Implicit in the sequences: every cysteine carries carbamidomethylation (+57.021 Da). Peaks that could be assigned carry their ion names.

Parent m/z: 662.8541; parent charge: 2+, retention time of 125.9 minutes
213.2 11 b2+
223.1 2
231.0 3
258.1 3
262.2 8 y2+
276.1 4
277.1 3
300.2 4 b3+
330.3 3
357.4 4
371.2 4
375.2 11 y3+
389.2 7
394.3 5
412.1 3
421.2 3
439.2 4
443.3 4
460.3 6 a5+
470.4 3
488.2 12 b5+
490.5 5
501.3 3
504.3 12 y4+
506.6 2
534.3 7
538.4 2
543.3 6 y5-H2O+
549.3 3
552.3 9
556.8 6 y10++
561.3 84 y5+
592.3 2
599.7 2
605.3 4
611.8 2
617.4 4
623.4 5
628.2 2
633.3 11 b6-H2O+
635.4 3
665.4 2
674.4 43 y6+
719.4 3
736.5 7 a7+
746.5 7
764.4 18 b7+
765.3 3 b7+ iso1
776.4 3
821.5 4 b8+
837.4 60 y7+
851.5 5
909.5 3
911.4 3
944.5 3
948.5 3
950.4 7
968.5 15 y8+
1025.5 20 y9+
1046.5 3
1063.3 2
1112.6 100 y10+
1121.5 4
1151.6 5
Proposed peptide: LVSGMYLGEISR
Reliability: 99%
Could also be: n/a
Chemical formula: C58H97N15O18S
Intensity explained: 73%
Observed mass: 1323.694 Da
Order taken from the database: L1-V2, S11-R12

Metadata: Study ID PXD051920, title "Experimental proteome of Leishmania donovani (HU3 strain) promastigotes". Organism of origin: Leishmania donovani. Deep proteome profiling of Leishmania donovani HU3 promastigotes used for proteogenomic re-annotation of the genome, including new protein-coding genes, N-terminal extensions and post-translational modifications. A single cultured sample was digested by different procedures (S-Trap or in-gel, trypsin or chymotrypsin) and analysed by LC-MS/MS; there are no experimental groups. Sample conditions: strain: HU3; material: promastigote cells; time: mid-logarithmic growth phase; medium: RPMI with 10% fetal bovine serum and hemin. Proteolysis: trypsin. Acquisition instrument: LTQ Orbitrap Velos. Fragment tolerance: 0.5 m/z.